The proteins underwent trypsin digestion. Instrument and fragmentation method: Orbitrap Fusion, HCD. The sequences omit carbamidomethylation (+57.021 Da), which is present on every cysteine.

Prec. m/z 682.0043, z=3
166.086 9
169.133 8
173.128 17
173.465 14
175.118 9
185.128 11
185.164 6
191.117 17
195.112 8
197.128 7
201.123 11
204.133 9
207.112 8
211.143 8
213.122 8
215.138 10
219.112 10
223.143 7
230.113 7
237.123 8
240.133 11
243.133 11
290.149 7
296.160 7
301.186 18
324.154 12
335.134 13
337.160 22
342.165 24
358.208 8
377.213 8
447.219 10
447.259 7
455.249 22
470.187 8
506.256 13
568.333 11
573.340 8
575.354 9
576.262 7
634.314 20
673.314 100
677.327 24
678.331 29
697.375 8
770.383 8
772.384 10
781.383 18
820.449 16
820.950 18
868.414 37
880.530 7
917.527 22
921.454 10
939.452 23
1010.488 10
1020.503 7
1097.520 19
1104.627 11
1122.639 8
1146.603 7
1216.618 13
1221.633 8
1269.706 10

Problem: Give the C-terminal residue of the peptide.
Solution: R (arginine).

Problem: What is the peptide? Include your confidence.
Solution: AALETNSFLSAASFQETTR
Match confidence: near certain, 99%

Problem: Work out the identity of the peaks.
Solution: [(175.118, "y1"), (377.213, "y3"), (506.256, "y4"), (634.314, "y5"), (781.383, "y6"), (868.414, "y7"), (939.452, "y8"), (1010.488, "y9"), (1097.520, "y10")]

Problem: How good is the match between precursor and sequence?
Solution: Theoretical m/z = 682.0042, thus error = +0.1 ppm.

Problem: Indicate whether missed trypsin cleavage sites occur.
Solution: No missed sites.

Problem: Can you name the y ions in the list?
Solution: y1, y3, y4, y5, y6, y7, y8, y9 and y10.